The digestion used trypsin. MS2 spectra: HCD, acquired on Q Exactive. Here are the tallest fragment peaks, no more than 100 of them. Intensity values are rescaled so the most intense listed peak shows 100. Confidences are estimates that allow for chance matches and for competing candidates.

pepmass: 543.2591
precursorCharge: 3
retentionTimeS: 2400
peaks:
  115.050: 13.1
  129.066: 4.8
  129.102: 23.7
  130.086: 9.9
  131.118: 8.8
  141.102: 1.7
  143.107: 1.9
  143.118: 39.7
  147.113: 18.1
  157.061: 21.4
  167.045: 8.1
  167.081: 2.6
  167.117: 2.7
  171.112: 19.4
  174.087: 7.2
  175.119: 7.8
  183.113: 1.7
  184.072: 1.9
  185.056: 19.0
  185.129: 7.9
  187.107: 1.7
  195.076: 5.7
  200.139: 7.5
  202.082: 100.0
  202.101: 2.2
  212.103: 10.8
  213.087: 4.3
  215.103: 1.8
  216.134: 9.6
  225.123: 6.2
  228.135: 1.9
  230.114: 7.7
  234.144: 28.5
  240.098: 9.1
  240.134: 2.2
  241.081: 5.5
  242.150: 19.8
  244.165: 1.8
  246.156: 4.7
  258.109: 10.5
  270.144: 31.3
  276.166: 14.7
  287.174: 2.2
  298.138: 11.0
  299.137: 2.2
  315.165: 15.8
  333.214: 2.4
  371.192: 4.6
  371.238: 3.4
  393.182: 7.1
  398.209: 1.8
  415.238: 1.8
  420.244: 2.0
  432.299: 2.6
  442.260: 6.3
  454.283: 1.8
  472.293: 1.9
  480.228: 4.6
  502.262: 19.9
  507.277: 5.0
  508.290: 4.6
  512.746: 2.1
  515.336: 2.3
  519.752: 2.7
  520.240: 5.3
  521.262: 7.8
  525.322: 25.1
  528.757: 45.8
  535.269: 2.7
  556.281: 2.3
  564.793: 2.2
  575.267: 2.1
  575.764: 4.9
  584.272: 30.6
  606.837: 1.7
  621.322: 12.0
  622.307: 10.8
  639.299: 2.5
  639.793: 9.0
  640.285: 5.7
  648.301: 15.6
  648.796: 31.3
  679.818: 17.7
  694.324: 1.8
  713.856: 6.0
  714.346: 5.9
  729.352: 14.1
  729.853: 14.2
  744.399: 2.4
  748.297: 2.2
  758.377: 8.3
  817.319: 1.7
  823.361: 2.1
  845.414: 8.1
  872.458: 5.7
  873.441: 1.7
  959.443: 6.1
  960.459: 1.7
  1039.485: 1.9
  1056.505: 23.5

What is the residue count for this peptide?
The peptide has 15 residues.

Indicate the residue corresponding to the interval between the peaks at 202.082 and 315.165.
Delta = 113.083; match: leucine or isoleucine (L/I) (residue mass 113.084).

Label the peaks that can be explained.
147.113,y1 +K
234.144,y2 +S
333.214,y3 +V
420.244,y4 +S
507.277,y5 +S
621.322,y6 +N
758.377,y7 +H
845.414,y8 +S
959.443,y9 +N
480.228,y9^2
1056.505,y10 +P
528.757,y10^2
713.856,y13^2 +IQE
202.082,b2 +SN
315.165,b3 +I
129.102,y1-H2O
130.086,y1-NH3
216.134,y2-H2O
1039.485,y10-NH3
519.752,y10-H2O^2
520.240,y10-NH3^2
584.272,y11-H2O^2
648.301,y12-H2O^2
648.796,y12-NH3^2
184.072,b2-H2O
185.056,b2-NH3
298.138,b3-NH3
174.087,a2
287.174,a3
187.107,int. SV
200.139,int. NI-CO
212.103,int. PN
228.135,int. NI
230.114,int. QE-CO
240.098,int. QE-H2O
242.150,int. IQ
258.109,int. QE
299.137,int. PNS
371.192,int. IQE

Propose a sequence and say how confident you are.
#1 SNIQEPNSHNSSVSK (prob. 99%)

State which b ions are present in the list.
b2 and b3.

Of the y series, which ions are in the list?
y1, y2, y3, y4, y5, y6, y7, y8, y9, y10 and y13.

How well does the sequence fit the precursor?
By calculation the m/z is 543.2605, which means an error of -2.6 ppm.